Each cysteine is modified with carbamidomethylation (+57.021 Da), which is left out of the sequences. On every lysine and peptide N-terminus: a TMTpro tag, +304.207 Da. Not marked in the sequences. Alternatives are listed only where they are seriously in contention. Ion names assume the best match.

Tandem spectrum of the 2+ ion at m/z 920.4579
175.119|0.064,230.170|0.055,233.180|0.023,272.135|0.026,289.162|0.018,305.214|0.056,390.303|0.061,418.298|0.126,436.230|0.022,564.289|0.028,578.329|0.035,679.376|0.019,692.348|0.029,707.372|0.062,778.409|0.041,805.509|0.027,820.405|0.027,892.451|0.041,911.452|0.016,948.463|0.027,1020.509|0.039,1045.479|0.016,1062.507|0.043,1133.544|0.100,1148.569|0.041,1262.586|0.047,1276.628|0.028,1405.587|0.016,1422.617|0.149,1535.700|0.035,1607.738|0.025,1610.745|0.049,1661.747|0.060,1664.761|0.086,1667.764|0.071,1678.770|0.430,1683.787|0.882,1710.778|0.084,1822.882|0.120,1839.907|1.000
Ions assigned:
175.119	y(1) +R
289.162	y(2) +N
436.230	y(3) +F
564.289	y(4) +Q
692.348	y(5) +Q
820.405	y(6) +Q
948.463	y(7) +Q
1062.507	y(8) +N
1133.544	y(9) +A
1262.586	y(10) +E
1422.617	y(11) +C
418.298	b(1) +L
578.329	b(2) +C
707.372	b(3) +E
778.409	b(4) +A
892.451	b(5) +N
1020.509	b(6) +Q
1148.569	b(7) +Q
1276.628	b(8) +Q
272.135	y(2)-17
1045.479	y(8)-17
1405.587	y(11)-17
390.303	a(1)
679.376	a(3)
911.452	parent-18(2+)
1839.907	parent
305.214	whole tag
Ranked matches:
* LCEANQQQQFNR, 0.99
Chemical formula: C70[13C]7H123N23[15N]2O25S
Bond coverage: 11 of 11
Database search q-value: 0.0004
Protein's organism: Python bivittatus
Precursor neutral mass: 1838.901 Da
Order not fixed by the main ion series: none

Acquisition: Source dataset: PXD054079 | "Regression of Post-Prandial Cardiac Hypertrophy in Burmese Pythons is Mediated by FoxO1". Sample from Python bivittatus. The sample: material: heart ventricle tissue; mixed: pooled feeding timepoints (TMT multiplex). Enzymatic digestion was performed using trypsin. The instrument used was Q Exactive HF-X. The peak lists were processed by MaxQuant, which moves fragments of known charge to their 1+ m/z.